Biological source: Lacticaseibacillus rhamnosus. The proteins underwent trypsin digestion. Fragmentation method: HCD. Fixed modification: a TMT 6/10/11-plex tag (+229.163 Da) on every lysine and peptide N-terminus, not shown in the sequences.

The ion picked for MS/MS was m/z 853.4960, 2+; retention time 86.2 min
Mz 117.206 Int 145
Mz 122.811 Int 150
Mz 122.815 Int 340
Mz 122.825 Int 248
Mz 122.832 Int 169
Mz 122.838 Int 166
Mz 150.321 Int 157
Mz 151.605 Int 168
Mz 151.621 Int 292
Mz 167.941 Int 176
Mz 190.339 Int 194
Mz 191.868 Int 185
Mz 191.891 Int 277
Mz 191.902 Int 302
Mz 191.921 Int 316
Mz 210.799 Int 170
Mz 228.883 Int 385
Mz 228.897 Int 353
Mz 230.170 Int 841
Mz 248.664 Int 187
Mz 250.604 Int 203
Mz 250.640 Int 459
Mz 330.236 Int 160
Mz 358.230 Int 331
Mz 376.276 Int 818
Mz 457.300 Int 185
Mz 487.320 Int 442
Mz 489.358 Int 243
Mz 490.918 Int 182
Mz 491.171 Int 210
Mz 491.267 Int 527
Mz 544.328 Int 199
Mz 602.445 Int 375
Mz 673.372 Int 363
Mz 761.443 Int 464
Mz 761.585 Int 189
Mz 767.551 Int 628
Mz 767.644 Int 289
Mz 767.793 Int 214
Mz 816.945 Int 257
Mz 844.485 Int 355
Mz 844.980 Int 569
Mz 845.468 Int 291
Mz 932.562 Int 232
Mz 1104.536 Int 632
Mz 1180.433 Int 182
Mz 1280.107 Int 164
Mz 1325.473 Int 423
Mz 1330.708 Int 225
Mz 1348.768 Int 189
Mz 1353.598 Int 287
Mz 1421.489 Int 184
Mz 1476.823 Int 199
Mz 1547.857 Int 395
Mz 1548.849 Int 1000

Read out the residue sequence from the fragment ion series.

Neutral mass 1704.977 Da (precursor m/z 853.4960, 2+).

y ladder, read from the C-terminal end, beginning with water plus a proton (19.018):
y1 376.276: +357.258 = K(+229.16)
y2 489.358: +113.082 = L/I
y3 602.445: +113.087 = L/I
y? 932.562: +330.117 = residues left unassigned
Subtract the last y ion from the whole peptide (MH+): 773.42 = residues left unassigned

b ladder, starting at 1.007 for a proton, read from the N-terminus:
b1 358.230: +357.223 = Q with the terminal +229.16
b2 457.300: +99.070 = V
b3 544.328: +87.028 = S
b4 673.372: +129.044 = E
b? 1104.536: +431.164 = residues left unassigned
b? 1330.708: +226.172 = perhaps L/I + L/I
How far from the last b ion to MH+ minus water? 357.27 = K(+229.16)

Joining the ladders at b 673.372 and y 932.562: 101.06 = T

Putting the steps together: QVSET[gap 330.117]LLK. This is not a full sequence. L is written for L/I.

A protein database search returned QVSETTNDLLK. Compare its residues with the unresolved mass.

- TND: calculated 330.118, observed 330.117
Calculated mass 1704.966 Da; observed 1704.977 Da.

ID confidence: secure
Peak annotations: 230.170 -> intact tag; 330.236 -> a1; 358.230 -> b1; 376.276 -> y1; 457.300 -> b2; 489.358 -> y2; 544.328 -> b3; 602.445 -> y3; 673.372 -> b4; 844.485 -> precursor-18^2+; 844.980 -> precursor-17^2+; 932.562 -> y6; 1104.536 -> b8; 1330.708 -> b10